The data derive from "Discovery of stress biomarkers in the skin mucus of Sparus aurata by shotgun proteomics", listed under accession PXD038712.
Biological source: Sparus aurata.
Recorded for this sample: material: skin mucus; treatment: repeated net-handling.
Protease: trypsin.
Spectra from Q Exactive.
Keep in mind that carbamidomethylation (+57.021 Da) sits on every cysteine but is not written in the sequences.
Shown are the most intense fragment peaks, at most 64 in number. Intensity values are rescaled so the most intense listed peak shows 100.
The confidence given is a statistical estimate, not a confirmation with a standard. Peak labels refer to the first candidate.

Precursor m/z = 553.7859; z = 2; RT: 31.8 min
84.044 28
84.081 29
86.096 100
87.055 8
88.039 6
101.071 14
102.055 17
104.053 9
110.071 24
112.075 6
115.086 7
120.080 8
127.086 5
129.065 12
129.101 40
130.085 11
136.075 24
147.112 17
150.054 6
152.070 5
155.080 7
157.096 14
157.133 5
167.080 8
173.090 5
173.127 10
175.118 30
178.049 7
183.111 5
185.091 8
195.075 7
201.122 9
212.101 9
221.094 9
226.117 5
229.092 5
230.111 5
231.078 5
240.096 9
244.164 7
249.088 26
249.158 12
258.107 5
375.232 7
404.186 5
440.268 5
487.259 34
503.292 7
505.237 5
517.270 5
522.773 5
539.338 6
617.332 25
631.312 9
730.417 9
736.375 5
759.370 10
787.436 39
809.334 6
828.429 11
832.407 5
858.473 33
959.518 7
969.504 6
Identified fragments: 175.118 (y1 +R) | 375.232 (y3 +TV) | 503.292 (y4 +Q) | 617.332 (y5 +N) | 730.417 (y6 +L) | 787.436 (y7 +G) | 858.473 (y8 +A) | 959.518 (y9 +T) | 249.088 (b2 +M[Oxidation]T) | 185.091 (b2-CH4SO) | 231.078 (b2-H2O) | 221.094 (a2) | 212.101 (internal TAG-H2O) | 230.111 (internal TAG) | 84.044 (imm. Q-NH3) | 86.096 (imm. L/I) | 87.055 (imm. N) | 101.071 (imm. Q) | 104.053 (imm. M)
Best match: M[Oxidation]TAGLNQTVR
Reliability: near certain
Lower-ranked matches: -
PTMs: oxidation on M1
Calculated monoisotopic mass: 1105.5550 Da
Mass error: +2.0 ppm
Bond coverage: 8 of 9
Protein match: Kinectin 1 (KTN1, A0A671USX8)
Protein's organism: Sparus aurata